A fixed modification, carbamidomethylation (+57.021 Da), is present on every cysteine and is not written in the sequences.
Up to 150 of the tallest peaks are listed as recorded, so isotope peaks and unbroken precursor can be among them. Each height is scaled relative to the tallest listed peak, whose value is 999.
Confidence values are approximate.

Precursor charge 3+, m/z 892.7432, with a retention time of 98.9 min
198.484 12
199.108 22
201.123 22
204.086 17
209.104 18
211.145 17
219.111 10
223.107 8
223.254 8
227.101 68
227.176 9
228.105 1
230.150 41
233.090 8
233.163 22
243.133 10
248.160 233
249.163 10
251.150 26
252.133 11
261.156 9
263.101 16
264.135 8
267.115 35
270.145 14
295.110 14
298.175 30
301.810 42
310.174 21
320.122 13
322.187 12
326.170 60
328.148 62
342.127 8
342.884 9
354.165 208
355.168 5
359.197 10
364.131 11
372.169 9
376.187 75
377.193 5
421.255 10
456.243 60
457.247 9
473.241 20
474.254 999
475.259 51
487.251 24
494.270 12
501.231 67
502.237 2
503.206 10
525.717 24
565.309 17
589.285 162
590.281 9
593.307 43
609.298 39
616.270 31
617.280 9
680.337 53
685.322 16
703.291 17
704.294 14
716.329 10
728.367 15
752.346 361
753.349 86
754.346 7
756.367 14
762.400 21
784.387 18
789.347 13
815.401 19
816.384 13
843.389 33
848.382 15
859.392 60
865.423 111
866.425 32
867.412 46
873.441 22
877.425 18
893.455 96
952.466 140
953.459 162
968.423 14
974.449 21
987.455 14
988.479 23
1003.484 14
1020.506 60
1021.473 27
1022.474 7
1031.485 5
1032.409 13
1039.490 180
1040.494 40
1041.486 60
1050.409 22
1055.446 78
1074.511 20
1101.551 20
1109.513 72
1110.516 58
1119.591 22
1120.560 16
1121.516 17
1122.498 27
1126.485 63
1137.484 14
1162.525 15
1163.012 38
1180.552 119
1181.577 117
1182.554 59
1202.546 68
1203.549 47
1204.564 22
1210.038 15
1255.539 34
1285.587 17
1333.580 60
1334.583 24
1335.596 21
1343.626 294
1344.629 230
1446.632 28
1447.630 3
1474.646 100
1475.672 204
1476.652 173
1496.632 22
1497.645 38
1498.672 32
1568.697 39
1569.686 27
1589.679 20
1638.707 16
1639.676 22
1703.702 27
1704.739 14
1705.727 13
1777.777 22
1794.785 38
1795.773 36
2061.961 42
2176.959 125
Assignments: 248.160 is y2 +TK | 474.254 is y4 +PE | 589.285 is y5 +D | 752.346 is y6 +Y | 865.423 is y7 +L | 952.466 is y8 +S | 1039.490 is y9 +S | 1202.546 is y10 +Y | 1333.580 is y11 +M | 1496.632 is y12 +Y | 1704.739 is y14 +HA | 987.455 is y17²⁺ +GVL | 354.165 is b3 +(-17.03)-QEL | 501.231 is b4 +F | 616.270 is b5 +D | 703.291 is b6 +S | 859.392 is b8 +GV | 1109.513 is b10 +LH | 1180.552 is b11 +A | 1343.626 is b12 +Y | 1474.646 is b13 +M | 230.150 is y2-H2O | 359.197 is y3-H2O | 456.243 is y4-H2O | 1021.473 is y9-H2O | 1210.038 is y21-NH3²⁺ | 1794.785 is b16-NH3 | 326.170 is a3 | 473.241 is a4 | 199.108 is internal-PE-CO | 201.123 is internal-SL | 209.104 is internal-HA | 227.101 is internal-PE | 243.133 is internal-EL | 251.150 is internal-LH | 263.101 is internal-FD | 267.115 is internal-YM-CO | 295.110 is internal-YM | 322.187 is internal-LHA | 328.148 is internal-PET | 342.127 is internal-DPE | 376.187 is internal-LFD | 421.255 is internal-VLHA | 503.206 is internal-HAYM | 228.105 is internal-PE isotope | 249.163 is y2 isotope | 355.168 is b3 isotope | 377.193 is internal-LFD isotope | 457.247 is y4-H2O isotope | 475.259 is y4 isotope | 502.237 is b4 isotope | 704.294 is b6 isotope | 753.349 is y6 isotope | 754.346 is y6 2nd isotope | 866.425 is y7 isotope | 1022.474 is y9-H2O isotope | 1040.494 is y9 isotope | 1110.516 is b10 isotope | 1203.549 is y10 isotope | 1334.583 is y11 isotope | 1335.596 is y11 2nd isotope | 1344.629 is b12 isotope | 1497.645 is y12 isotope
Proposed peptides:
1. (-17.03)-QELFDSGVLHAYMYSSLYDPETK [99%]
Error: -0.9 ppm | Backbone bonds with an ion: 17 of 22 | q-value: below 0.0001

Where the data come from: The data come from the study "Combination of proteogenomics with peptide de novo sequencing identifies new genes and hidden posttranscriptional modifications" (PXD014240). Sample from Sordaria macrospora. Sample details: strain: R19027 (wild type); genotype: wild type; genome: PRJNA391581; material: mycelium; time: 7 days; medium: BMM liquid medium; method: trypsin digestion, pH 8. Proteins were cut into peptides with trypsin.